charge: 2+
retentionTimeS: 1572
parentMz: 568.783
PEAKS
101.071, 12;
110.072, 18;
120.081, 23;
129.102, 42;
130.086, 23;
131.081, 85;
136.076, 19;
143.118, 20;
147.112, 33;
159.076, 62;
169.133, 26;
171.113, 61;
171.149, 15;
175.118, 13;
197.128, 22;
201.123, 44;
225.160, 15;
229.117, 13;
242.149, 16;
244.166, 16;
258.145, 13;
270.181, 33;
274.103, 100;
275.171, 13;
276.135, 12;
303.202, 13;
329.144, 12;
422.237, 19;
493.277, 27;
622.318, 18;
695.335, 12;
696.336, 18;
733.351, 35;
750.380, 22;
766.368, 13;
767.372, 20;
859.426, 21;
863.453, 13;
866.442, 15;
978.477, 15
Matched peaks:
- imm. Q, 101.071
- imm. F, 120.081
- y1-H2O, 129.102
- y1-NH3, 130.086
- a2, 131.081
- y1, 147.112
- b2, 159.076
- DI-CO internal, 201.123
- DI internal, 229.117
- IQ internal, 242.149
- y2-NH3, 258.145
- b3, 274.103
- y2, 275.171
- FQ internal, 276.135
- QEA internal, 329.144
- y3, 422.237
- y4, 493.277
- y5, 622.318
- y6-NH3, 733.351
- y6, 750.380
- y7, 863.453
- y8, 978.477
Likeliest peptide: SADIQEAFQK [very strong, 99%]
Formula: C49H77N13O18
Calculated monoisotopic mass: 1135.5510 Da
Share of listed intensity explained: 64%
Bond coverage: 8 of 9
Specificity: one end was not made by the enzyme
Residues whose order the peaks leave open: S1-A2

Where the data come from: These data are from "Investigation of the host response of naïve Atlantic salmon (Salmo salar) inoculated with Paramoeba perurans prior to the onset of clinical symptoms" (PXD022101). The biological material was derived from Salmo salar. The protease used was trypsin. The instrument in this experiment was Q Exactive; ions were fragmented by HCD.